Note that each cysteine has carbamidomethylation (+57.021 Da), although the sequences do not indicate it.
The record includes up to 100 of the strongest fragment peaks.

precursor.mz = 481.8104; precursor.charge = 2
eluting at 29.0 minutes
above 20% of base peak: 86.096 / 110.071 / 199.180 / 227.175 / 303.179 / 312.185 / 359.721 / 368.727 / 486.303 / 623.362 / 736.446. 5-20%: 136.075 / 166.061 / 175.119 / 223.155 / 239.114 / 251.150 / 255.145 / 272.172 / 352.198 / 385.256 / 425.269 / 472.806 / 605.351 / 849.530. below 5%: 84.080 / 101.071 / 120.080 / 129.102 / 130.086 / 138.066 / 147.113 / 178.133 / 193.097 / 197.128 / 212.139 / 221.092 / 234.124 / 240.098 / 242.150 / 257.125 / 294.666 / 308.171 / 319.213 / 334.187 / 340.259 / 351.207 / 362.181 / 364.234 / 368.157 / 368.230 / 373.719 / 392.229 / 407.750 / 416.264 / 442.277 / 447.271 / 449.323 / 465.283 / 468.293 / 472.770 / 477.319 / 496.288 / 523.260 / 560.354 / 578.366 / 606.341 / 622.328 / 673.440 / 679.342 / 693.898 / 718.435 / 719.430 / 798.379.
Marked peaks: 175.119 y1 +R; 272.172 y2 +P; 385.256 y3 +L; 486.303 y4 +T; 623.362 y5 +H; 312.185 y5(2+); 736.446 y6 +I; 368.727 y6(2+); 849.530 y7 +L; 425.269 y7(2+); 227.175 b2 +IL; 340.259 b3 +I; 477.319 b4 +H; 578.366 b5 +T; 255.145 y2-NH3; 368.230 y3-NH3; 468.293 y4-H2O; 605.351 y5-H2O; 606.341 y5-NH3; 303.179 y5-H2O(2+); 718.435 y6-H2O; 359.721 y6-H2O(2+); 416.264 y7-H2O(2+); 560.354 b5-H2O; 673.440 b6-H2O; 199.180 a2; 449.323 a4; 472.806 precursor-H2O(2+); 223.155 internal IH-CO; 239.114 internal HT; 251.150 internal IH; 334.187 internal IHT-H2O; 352.198 internal IHT; 364.234 internal LIH; 465.283 internal LIHT; 86.096 L/I immonium; 110.071 H immonium
Peptide call: ILIHTLPR (prob. 0.99)
Modifications: none; Formula: C45H79N13O10; Theoretical neutral mass: 961.6073 Da; Precursor error: -1.1 ppm; Explained intensity: 91%; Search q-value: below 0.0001; Observed mass: 961.606 Da; Residues whose order the peaks leave open: none

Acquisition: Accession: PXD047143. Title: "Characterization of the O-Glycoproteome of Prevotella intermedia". In terms of species, the sample is from Prevotella intermedia ATCC 25611 = DSM 20706. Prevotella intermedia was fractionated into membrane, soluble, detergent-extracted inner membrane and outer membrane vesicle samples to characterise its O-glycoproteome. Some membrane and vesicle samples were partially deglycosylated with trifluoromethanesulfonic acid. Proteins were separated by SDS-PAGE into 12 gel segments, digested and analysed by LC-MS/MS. Conditions of this sample: strain: ATCC 25611. For digestion, trypsin was used. The data come from Orbitrap Fusion Lumos.